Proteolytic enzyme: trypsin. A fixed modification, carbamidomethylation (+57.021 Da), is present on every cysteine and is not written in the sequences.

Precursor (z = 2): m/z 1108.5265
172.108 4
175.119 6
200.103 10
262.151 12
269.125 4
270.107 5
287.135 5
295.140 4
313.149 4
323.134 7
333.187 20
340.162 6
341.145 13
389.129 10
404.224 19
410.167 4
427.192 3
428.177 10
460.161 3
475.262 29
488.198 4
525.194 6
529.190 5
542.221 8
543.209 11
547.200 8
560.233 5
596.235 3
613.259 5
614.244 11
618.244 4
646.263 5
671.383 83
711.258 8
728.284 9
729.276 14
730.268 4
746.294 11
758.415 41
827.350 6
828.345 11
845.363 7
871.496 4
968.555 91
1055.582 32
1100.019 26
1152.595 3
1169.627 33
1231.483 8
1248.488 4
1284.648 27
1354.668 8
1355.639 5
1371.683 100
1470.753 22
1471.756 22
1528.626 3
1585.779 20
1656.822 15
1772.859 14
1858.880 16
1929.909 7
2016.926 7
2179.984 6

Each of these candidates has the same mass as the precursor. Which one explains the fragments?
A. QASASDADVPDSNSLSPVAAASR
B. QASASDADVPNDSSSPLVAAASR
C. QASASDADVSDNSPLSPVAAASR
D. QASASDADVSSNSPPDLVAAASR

Choice C, QASASDADVSDNSPLSPVAAASR.

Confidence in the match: almost certain, 99%
Assignments: {"172.108": "a2", "175.119": "y1", "200.103": "b2", "262.151": "y2", "269.125": "b3-H2O", "270.107": "b3-NH3", "287.135": "b3", "333.187": "y3", "340.162": "b4-H2O", "341.145": "b4-NH3", "389.129": "internal SDAD", "404.224": "y4", "427.192": "b5-H2O", "428.177": "b5-NH3", "475.262": "y5", "542.221": "b6-H2O", "543.209": "b6-NH3", "560.233": "b6", "613.259": "b7-H2O", "614.244": "b7-NH3", "671.383": "y7", "728.284": "b8-H2O", "746.294": "b8", "758.415": "y8", "827.350": "b9-H2O", "845.363": "b9", "871.496": "y9", "968.555": "y10", "1055.582": "y11", "1100.019": "parent-NH3^2", "1152.595": "y12-NH3", "1169.627": "y12", "1248.488": "b13", "1284.648": "y13", "1354.668": "y14-NH3", "1371.683": "y14", "1470.753": "y15", "1471.756": "y15 isotope", "1528.626": "b16-NH3", "1585.779": "y16", "1656.822": "y17", "1858.880": "y19", "1929.909": "y20"}